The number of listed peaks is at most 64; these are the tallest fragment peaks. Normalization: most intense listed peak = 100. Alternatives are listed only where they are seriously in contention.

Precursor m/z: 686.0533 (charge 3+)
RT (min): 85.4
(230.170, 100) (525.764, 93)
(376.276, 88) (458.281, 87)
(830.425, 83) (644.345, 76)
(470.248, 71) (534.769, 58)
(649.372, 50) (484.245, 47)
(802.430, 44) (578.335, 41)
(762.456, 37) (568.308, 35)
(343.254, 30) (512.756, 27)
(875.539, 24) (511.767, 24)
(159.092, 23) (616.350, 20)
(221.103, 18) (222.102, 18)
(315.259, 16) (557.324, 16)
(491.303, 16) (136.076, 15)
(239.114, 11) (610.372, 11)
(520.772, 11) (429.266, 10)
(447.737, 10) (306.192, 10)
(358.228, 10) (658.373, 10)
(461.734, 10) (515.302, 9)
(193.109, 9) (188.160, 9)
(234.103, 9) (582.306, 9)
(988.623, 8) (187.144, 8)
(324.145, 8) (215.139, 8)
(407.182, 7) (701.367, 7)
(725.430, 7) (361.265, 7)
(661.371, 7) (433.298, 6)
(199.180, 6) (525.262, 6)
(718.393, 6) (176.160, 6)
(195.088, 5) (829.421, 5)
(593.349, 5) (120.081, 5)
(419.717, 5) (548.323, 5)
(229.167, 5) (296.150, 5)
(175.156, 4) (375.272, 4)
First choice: (+229.16)-IN(+0.98)GEWHTIILASDK(+229.16) (very high)
PTMs: a TMT 6/10/11-plex tag on the N-terminus, deamidation on N2 and a TMT 6/10/11-plex tag on K14; Elemental formula: C88[13C]8H152N20[15N]2O27; Error: -1.2 ppm; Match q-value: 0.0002; Observed mass: 2055.138 Da; Residues the ladder does not order: none
Assignments:
  159.092 imm W
  187.144 internal-TI-CO
  215.139 internal-TI
  221.103 internal-HT-H2O
  230.170 tag ion
  239.114 internal-HT
  296.150 internal-WH-CO
  315.259 a1
  324.145 internal-WH
  343.254 b1
  376.276 y1
  429.266 y6-H2O++
  458.281 b2
  484.245 b6++
  491.303 y2
  515.302 b3
  525.764 b7-H2O++
  534.769 b7++
  578.335 y3
  582.306 b8-H2O++
  616.350 a4
  644.345 b4
  649.372 y4
  762.456 y5
  802.430 a5
  830.425 b5
  875.539 y6
  988.623 y7

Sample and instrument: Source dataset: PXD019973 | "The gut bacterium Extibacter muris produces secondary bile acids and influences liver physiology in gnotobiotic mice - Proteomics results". Organism: Mus musculus. Mice were colonized from birth with the minimal microbiota Oligo-MM with or without Extibacter muris and fed a low-fat or high-fat diet for eight weeks. Liver proteomes were measured by TMT-labelled untargeted proteomics to assess the effect of E. muris colonization. Experimental condition: material: liver. Peptides were generated by digestion with trypsin. Tandem mass spectra were obtained on Q Exactive HF.